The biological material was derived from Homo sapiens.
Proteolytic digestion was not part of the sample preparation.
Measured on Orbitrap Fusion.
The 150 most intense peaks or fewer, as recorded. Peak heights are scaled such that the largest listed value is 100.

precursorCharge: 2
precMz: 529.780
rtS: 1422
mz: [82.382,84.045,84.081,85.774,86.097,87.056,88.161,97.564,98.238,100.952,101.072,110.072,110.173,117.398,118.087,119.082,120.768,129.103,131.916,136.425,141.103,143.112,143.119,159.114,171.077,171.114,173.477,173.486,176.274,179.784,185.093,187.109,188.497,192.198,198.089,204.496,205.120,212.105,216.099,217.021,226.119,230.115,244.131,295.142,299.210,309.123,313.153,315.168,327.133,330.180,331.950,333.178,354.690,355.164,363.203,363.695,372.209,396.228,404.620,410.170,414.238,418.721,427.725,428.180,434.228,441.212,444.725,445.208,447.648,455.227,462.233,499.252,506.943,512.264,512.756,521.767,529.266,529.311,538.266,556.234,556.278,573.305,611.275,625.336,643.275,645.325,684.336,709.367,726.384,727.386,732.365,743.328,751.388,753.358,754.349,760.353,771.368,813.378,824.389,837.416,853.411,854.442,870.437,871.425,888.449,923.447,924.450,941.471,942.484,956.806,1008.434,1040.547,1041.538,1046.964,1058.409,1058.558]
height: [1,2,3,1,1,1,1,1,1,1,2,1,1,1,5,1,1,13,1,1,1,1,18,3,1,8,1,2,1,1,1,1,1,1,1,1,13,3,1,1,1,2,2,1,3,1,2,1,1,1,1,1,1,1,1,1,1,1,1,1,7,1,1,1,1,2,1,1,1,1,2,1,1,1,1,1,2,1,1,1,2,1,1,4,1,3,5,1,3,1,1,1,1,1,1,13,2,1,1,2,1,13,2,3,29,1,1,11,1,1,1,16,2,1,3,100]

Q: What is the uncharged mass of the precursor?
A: 1057.545 Da = 2 × (m/z − 1.00728).

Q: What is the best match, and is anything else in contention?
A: AVKDPNTQSV, 0.99

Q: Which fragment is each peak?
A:
84.045,imm(Q-NH3)
84.081,imm(K-NH3)
87.056,imm(N)
101.072,imm(Q)
118.087,y1
143.119,a2
171.114,b2
187.109,y2-H2O
198.089,int NT-H2O
205.120,y2
212.105,int PN
216.099,int NT
230.115,int TQ
244.131,int KD
295.142,int PNT-H2O
299.210,b3
313.153,int PNT
315.168,y3-H2O
327.133,int DPN
333.178,y3
354.690,b7-H2O++
363.695,b7++
396.228,b4-H2O
414.238,b4
418.721,b8-H2O++
427.725,b8++
428.180,int DPNT
434.228,y4
441.212,int PNTQ
444.725,y8++
455.227,int KDPN
462.233,b9-H2O++
625.336,b6
645.325,y6
726.384,b7
727.386,b7 M+1
743.328,y7-NH3
760.353,y7
837.416,b8-NH3
854.442,b8
870.437,y8-H2O
871.425,y8-NH3
888.449,y8
941.471,b9
1058.558,p

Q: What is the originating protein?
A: GTPase Era, mitochondrial (ERAL1, O75616), residues 282 to 291.

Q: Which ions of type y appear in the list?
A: y1, y2, y3, y4, y6, y7 and y8.

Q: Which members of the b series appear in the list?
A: b2, b3, b4, b6, b7, b8 and b9.